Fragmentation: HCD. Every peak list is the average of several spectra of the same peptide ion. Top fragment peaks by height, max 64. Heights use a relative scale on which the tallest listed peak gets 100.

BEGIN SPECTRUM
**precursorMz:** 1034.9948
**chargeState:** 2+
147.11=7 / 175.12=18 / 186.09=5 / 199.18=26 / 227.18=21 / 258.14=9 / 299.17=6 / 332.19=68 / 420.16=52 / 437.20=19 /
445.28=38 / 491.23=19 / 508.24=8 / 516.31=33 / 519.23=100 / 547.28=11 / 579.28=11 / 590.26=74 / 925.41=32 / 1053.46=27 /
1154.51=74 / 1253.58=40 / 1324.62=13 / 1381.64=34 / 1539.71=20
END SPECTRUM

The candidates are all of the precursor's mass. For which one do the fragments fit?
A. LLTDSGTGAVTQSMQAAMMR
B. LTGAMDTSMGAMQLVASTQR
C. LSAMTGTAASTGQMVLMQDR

The answer is A.

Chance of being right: 99%
Matched peaks: 175.12 y1, 437.20 y3, 508.24 y4, 579.28 y5, 925.41 y8, 1053.46 y9, 1154.51 y10, 1253.58 y11, 1324.62 y12, 1381.64 y13, 1539.71 y15, 227.18 b2, 199.18 a2